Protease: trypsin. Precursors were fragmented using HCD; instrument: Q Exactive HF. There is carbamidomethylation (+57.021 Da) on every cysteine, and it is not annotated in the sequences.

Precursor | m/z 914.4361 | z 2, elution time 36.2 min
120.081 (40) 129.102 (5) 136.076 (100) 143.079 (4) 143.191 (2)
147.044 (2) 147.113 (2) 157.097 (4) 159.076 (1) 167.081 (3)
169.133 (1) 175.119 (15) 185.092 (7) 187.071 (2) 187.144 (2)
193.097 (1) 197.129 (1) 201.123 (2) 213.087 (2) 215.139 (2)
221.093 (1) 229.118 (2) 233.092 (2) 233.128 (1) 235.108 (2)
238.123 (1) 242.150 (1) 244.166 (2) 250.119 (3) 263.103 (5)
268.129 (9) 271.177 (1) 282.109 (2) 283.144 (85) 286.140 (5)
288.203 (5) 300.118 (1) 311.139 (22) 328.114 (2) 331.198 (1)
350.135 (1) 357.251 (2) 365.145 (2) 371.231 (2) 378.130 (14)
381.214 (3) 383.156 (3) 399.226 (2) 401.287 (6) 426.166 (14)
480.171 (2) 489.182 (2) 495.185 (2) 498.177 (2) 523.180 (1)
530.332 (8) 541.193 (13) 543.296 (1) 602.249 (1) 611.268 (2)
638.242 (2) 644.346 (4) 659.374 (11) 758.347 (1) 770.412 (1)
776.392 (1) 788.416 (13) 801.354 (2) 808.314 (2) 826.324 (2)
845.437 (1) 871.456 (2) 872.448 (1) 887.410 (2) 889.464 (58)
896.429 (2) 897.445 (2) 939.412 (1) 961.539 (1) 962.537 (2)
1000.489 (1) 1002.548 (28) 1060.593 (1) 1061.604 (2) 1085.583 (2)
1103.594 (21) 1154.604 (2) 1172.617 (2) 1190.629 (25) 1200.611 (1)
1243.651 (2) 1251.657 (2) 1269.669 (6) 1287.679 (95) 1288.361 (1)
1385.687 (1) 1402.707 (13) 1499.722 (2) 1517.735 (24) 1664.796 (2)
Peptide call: YFDDPSTITEEE[+14.0157]VLR
Match probability: 0.35
Runners-up: none in contention
Labelled peaks:
y(1)+ 175.119
y(2)+ 288.203
y(4)+ 530.332
y(5)+ 659.374
y(6)+ 788.416
y(7)+ 889.464
y(8)+ 1002.548
y(9)+ 1103.594
y(10)+ 1190.629
y(11)+ 1287.679
y(11)++ 644.346
y(12)+ 1402.707
y(13)+ 1517.735
y(14)+ 1664.796
b(2)+ 311.139
b(3)+ 426.166
b(4)+ 541.193
b(5)+ 638.242
b(7)+ 826.324
b(8)+ 939.412
y(2)-NH3+ 271.177
y(6)-H2O+ 770.412
y(7)-H2O+ 871.456
y(9)-H2O+ 1085.583
y(9)-H2O++ 543.296
y(10)-H2O+ 1172.617
y(11)-H2O+ 1269.669
y(12)-NH3+ 1385.687
y(13)-H2O+ 1499.722
b(4)-H2O+ 523.180
b(7)-H2O+ 808.314
a(2)+ 283.144
int PS-CO 157.097
int PS-H2O 167.081
int PS 185.092
int TI-CO 187.144
int TI-H2O 197.129
int DP 213.087
int TI 215.139
int FD-CO 235.108
int FD 263.103
int PST-H2O 268.129
int DPS-H2O 282.109
int PST 286.140
int DPS 300.118
int DDP 328.114
int FDD 378.130
int PSTI 399.226
imm. F 120.081
imm. Y 136.076